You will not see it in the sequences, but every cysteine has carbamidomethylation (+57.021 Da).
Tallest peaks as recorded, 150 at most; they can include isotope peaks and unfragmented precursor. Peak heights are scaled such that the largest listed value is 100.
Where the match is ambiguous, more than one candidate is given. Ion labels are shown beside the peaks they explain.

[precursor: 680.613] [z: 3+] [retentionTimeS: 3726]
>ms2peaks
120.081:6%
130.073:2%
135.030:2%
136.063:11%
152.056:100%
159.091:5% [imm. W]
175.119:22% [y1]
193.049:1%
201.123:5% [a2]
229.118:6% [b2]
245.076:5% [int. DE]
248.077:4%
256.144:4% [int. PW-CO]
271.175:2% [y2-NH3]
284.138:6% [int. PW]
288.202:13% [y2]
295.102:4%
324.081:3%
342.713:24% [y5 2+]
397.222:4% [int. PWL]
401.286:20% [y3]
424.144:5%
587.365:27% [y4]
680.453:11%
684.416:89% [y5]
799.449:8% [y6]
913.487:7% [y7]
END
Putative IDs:
1. LDES[Phospho]NEDDENDPWLIR	secure, 99%
Mods: phosphorylation on S4; Molecular formula: C82H123N22O37P; Share of listed intensity explained: 62%; Protein's organism: Homo sapiens; Observed mass: 2038.817 Da; Specificity: one end was not made by the enzyme

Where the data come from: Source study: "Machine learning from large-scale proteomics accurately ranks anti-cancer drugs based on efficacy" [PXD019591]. The sample comes from Homo sapiens. Cleaved with trypsin. MS used: Q Exactive Plus.